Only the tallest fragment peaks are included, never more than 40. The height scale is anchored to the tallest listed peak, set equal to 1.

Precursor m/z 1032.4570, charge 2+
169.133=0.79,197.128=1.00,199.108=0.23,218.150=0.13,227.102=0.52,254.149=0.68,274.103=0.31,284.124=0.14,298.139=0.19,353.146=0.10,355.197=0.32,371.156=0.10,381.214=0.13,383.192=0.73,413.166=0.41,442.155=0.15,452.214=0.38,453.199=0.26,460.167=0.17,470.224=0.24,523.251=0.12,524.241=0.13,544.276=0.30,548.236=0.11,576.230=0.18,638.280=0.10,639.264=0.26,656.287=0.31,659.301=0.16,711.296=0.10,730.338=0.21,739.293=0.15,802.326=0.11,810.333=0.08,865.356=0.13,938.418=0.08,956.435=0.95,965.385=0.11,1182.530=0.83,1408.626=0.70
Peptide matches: {"(+26.02)-VAGESADPEPEPEADYYAK": "85%"}
Intensity explained: 90%
Backbone bonds with an ion: 12 of 18
Protein's organism: Mus musculus
Ion assignments: 169.133 (a2), 197.128 (b2), 199.108 (int PE-CO), 218.150 (y2), 227.102 (int PE), 254.149 (b3), 274.103 (int GES), 284.124 (int ADP), 298.139 (int PEA), 355.197 (a4), 371.156 (int SADP), 381.214 (y3), 383.192 (b4), 413.166 (int ADPE), 452.214 (b5-H2O), 453.199 (int PEPE), 470.224 (b5), 523.251 (b6-H2O), 544.276 (y4), 576.230 (int PEADY), 638.280 (b7-H2O), 639.264 (int PEPEAD), 656.287 (b7), 659.301 (y5), 730.338 (y6), 739.293 (int PEADYY), 938.418 (y8-H2O), 956.435 (y8), 1182.530 (y10), 1408.626 (y12)

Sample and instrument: Taxonomy: Mus musculus. Conditions of this sample: strain: HEK293T; material: immunoprecipitate from cells. Proteolytic enzyme: trypsin. Instrument: Orbitrap Fusion Lumos; fragmentation: HCD.